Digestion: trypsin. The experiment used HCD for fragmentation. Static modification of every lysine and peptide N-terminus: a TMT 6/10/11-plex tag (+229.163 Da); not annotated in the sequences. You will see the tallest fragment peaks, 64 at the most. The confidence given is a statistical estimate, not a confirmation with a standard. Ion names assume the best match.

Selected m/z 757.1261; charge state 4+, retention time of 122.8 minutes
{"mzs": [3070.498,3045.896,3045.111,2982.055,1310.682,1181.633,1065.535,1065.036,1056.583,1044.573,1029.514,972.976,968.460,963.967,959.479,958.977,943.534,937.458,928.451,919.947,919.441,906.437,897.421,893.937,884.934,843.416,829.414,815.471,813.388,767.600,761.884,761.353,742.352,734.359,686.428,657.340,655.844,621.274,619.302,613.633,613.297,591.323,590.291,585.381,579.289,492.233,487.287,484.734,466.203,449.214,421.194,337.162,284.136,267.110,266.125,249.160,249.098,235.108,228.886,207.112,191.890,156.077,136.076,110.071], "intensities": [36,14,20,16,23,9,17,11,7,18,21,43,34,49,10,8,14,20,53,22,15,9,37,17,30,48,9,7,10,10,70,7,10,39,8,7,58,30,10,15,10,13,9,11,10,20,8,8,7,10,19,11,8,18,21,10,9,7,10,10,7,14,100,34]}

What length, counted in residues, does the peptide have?
24 amino acid residues.

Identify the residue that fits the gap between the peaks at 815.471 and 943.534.
The residue mass of glutamine (Q) is 128.059, which matches the gap of 128.063.

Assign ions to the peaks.
immonium Y 136.08
b11^2+ 761.88
b9^2+ 655.84
b14-H2O^2+ 928.45
b15-H2O^2+ 963.97
b12^2+ 843.42
b15^2+ 972.98
y6 734.36
y7 897.42
immonium H 110.07
y8 968.46
y5 621.27
b13-H2O^2+ 884.93
b9 1310.68
y2-H2O 266.13
b16^2+ 1029.51
b14^2+ 937.46
y4 492.23
y3 421.19
y2-NH3 267.11
b7 1044.57
b13^2+ 893.94
b17^2+ M+1 1065.54
b6 943.53
y1 156.08
b8^2+ 591.32
int AHQ 337.16
b3 585.38
b17^2+ 1065.04
y7^2+ 449.21
int AY-CO 207.11
b8 1181.63
b4 686.43
y8^2+ 484.73
y2 284.14
b5 815.47
int AY 235.11
int EAHQ 466.20

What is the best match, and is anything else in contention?
ELITEQTHEPDYTSALAYLEAHQH 0.99

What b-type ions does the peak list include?
b3, b4, b5, b6, b7, b8, b9, b11, b12, b13, b14, b15, b16 and b17.

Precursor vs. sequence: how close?
Theoretical m/z = 757.1240, thus error = +2.8 ppm.

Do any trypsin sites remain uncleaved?
The peptide contains none.